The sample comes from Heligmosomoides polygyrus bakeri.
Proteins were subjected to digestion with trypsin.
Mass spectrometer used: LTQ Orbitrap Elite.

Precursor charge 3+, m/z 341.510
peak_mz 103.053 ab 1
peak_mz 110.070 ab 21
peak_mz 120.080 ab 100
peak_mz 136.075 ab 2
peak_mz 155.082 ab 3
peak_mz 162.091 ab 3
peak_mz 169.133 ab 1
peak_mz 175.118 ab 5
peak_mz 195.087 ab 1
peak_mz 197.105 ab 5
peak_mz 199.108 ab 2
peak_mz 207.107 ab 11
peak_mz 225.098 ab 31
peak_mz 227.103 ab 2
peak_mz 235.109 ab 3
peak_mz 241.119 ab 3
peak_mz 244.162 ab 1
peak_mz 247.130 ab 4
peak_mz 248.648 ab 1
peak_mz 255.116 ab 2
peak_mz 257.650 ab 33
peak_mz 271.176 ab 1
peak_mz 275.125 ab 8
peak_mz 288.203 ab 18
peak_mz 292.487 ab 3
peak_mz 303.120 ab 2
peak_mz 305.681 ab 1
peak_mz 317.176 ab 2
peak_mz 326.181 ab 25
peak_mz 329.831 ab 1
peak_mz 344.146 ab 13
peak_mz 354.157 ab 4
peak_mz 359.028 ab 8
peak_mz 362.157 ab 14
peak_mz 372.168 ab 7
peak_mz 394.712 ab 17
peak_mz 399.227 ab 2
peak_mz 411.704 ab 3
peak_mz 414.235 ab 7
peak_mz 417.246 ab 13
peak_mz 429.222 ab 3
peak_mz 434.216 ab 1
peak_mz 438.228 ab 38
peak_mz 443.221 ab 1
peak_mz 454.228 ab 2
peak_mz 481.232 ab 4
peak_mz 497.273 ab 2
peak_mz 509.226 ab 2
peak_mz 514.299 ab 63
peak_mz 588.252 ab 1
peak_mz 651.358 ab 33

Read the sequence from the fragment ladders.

Charge 3+ and m/z 341.510 put the neutral mass of the precursor at 1021.508 Da.

Starting from water plus a proton (19.018), the y series reads from the C-terminus:
y1 175.118: +156.100 = R
y2 288.203: +113.085 = L/I
y3 417.246: +129.043 = E
y4 514.299: +97.053 = P
y5 651.358: +137.059 = H
From the final y ion to the whole peptide (MH+): 371.16 = a gap (residues unknown)

The b series is read from the N-terminus and starts from a proton (1.007):
b2 235.109: +234.102 = a gap consistent with A + Y, or F + S, or H + P
b3 372.168: +137.059 = H
b4 509.226: +137.058 = H

These singly charged ions give only part of the sequence: <gap 234.102>HHPELR. Any L could be I.

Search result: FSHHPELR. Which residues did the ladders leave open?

- FS: calculated 234.100, observed 234.102
Calculated mass 1021.509 Da; observed 1021.508 Da.

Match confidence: confident, 99%
Assignments:
110.070: immonium H
120.080: immonium F
175.118: y1
197.105: int. SH-CO
199.108: int. PE-CO
225.098: int. SH
227.103: int. PE
235.109: b2
247.130: int. HH-CO
248.648: y4-H2O++
255.116: b4++
257.650: y4++
271.176: y2-NH3
275.125: int. HH
288.203: y2
292.487: y7+++
317.176: y5-H2O++
326.181: y5++
344.146: int. SHH-H2O
354.157: b3-H2O
362.157: int. SHH
372.168: b3
394.712: y6++
417.246: y3
429.222: y7-H2O++
438.228: y7++
481.232: a4
497.273: y4-NH3
509.226: b4
514.299: y4
651.358: y5